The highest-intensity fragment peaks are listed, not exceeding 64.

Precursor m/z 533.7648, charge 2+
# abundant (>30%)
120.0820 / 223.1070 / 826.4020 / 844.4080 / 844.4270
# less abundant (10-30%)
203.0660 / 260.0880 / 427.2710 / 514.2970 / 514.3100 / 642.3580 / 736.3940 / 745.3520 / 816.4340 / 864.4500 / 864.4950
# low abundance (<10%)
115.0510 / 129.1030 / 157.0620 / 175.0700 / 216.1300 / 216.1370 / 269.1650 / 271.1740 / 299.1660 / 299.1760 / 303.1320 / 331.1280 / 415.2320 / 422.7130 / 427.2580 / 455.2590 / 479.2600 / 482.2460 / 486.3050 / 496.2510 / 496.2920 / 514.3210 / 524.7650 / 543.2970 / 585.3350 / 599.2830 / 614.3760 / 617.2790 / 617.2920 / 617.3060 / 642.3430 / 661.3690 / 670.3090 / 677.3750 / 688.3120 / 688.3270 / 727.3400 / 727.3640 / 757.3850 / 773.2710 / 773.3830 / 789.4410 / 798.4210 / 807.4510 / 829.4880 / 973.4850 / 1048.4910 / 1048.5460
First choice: SDGASKAAGVFG
Confidence: 0.99
Not ruled out: none in contention
Mods: none | Formula: C45H71N13O17 | Calculated mass: 1065.5091 Da | Share of listed intensity explained: 58% | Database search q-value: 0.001 | Observed mass: 1065.515 Da
Peak labels: {"y2": 223.1070, "y8": 736.3940, "y9": 807.4510, "y10": 864.4500, "b2": 203.0660, "b3": 260.0880, "b4": 331.1280, "b7": 617.2920, "b8": 688.3270, "b9": 745.3520, "b10": 844.4080, "b10 2+": 422.7130, "b11 2+": 496.2510, "y9-H2O": 789.4410, "b7-H2O": 599.2830, "b8-H2O": 670.3090, "b9-H2O": 727.3400, "b10-H2O": 826.4020, "b11-H2O": 973.4850, "a2": 175.0700, "a4": 303.1320, "p-H2O 2+": 524.7650, "imm(F)": 120.0820}

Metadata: Sampled organism(s): Homo sapiens. Conditions of this sample: run type: fraction series; strain: IHW09090; material: HLA-homozygous B lymphoblastoid cells; medium: RPMI with 15% fetal bovine serum and sodium pyruvate; extract: HLA-DQ-bound peptides (SPVL3 antibody affinity eluate); fraction: RP-HPLC fraction 17. Peptides analyzed as is, no protease digest. Data acquired on TripleTOF 5600.